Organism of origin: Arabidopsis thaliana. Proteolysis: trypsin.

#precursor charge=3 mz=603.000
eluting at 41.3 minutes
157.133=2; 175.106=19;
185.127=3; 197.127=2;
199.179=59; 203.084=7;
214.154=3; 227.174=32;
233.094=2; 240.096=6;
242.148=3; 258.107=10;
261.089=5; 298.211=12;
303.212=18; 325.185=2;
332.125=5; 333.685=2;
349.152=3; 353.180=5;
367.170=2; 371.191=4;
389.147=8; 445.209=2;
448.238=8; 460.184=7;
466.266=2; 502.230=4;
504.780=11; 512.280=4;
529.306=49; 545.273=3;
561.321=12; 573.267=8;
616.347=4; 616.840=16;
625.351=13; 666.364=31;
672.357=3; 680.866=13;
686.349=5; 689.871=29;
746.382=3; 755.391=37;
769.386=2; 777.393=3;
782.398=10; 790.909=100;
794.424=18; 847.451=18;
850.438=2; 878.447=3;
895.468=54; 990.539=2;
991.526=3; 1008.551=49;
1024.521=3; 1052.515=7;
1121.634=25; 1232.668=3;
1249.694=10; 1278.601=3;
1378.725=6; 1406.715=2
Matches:
  LLAMEQLLTQHPEKR 99%
Mods: none
Intensity explained: 91%
Cleavages seen: 12 of 14
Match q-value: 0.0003
Protein match: Alpha,alpha-trehalose-phosphate synthase [UDP-forming] 5 (TPS5, O23617)
Location: 353-367
Precursor neutral mass: 1805.978 Da
Order not fixed by the main ion series: P12-E13, K14-R15
What each peak is: y2 at 303.212, y4 at 529.306, y5 at 666.364, y5 2+ at 333.685, y6 at 794.424, y7 at 895.468, y7 2+ at 448.238, y8 at 1008.551, y8 2+ at 504.780, y9 at 1121.634, y9 2+ at 561.321, y10 at 1249.694, y10 2+ at 625.351, y11 at 1378.725, y11 2+ at 689.871, y12 2+ at 755.391, y13 2+ at 790.909, y14 2+ at 847.451, b2 at 227.174, b3 at 298.211, b6 at 686.349, y4-NH3 at 512.280, y6-NH3 at 777.393, y7-NH3 at 878.447, y8-H2O at 990.539, y8-NH3 at 991.526, y10-NH3 at 1232.668, y10-H2O 2+ at 616.347, y10-NH3 2+ at 616.840, y11-H2O 2+ at 680.866, y12-H2O 2+ at 746.382, a2 at 199.179, internal LA-CO at 157.133, internal LA at 185.127, internal AM at 203.084, internal QL-CO at 214.154, internal ME-CO at 233.094, internal EQ-H2O at 240.096, internal QL at 242.148, internal EQ at 258.107, internal ME at 261.089, internal AME at 332.125, internal EQL-H2O at 353.180, internal TQH at 367.170, internal EQL at 371.191, internal MEQ at 389.147, internal LAME at 445.209, internal AMEQ at 460.184, internal MEQL at 502.230